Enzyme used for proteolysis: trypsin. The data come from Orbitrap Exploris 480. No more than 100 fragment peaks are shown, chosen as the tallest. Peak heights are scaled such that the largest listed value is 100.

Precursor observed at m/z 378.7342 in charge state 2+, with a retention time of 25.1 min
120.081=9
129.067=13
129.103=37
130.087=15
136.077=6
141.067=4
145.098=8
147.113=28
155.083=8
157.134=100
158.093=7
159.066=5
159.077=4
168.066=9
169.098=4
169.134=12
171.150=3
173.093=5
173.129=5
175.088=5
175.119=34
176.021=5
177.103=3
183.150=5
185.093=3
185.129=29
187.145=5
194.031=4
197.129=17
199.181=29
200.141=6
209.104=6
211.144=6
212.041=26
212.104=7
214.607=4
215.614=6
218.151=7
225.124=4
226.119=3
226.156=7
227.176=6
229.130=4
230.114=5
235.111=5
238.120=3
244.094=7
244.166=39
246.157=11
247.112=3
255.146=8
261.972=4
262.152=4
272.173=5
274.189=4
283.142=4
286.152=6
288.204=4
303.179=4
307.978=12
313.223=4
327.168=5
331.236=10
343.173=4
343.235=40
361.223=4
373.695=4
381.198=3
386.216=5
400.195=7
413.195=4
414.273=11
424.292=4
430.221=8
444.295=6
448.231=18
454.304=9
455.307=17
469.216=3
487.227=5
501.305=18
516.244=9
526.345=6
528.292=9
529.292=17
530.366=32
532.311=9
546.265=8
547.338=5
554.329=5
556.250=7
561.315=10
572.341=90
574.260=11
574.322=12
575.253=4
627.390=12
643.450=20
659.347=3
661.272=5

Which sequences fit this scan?
ALASAPVK [confident, 98%]

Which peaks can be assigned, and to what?
y1-18 = 129.103, y1-17 = 130.087, y1 = 147.113, a2 = 157.134, b2 = 185.129, internal ASA-18 = 212.104, internal ASA = 230.114, internal ASAP = 327.168, y3 = 343.235, y4 = 414.273, y5 = 501.305, y6-18 = 554.329, y6 = 572.341

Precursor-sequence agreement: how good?
The expected m/z is 378.7343, making the error -0.4 ppm.